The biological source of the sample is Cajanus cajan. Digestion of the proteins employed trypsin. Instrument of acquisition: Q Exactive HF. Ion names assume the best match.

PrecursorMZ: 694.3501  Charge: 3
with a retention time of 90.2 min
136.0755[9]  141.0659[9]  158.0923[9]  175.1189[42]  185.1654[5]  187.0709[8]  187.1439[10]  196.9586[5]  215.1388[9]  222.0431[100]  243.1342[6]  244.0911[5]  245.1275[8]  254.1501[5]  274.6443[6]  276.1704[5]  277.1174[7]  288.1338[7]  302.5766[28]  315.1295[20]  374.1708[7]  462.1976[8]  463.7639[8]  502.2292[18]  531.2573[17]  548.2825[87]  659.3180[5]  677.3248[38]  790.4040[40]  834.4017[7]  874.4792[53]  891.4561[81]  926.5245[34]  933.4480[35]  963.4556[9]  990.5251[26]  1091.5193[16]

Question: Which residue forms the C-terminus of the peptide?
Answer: Residue: arginine (R).

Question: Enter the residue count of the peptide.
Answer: Length: 17 residues.

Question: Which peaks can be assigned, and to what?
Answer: 175.1189 (y1), 548.2825 (y4), 274.6443 (y4²⁺), 677.3248 (y5), 790.4040 (y6), 891.4561 (y7), 990.5251 (y8), 187.0709 (b2), 315.1295 (b3), 462.1976 (b4), 963.4556 (b8), 1091.5193 (b9), 158.0923 (y1-NH3), 531.2573 (y4-NH3), 659.3180 (y5-H2O), 187.1439 (int(TL-CO)), 215.1388 (int(TL)), 243.1342 (int(LE)), 244.0911 (int(DQ)), 245.1275 (int(PF)), 276.1704 (int(FK)), 277.1174 (int(FE)), 374.1708 (int(PFE)), 502.2292 (int(PFEQ))

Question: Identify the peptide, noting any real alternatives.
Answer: {"ADQFKPFEQVTLEPFER": "99%"}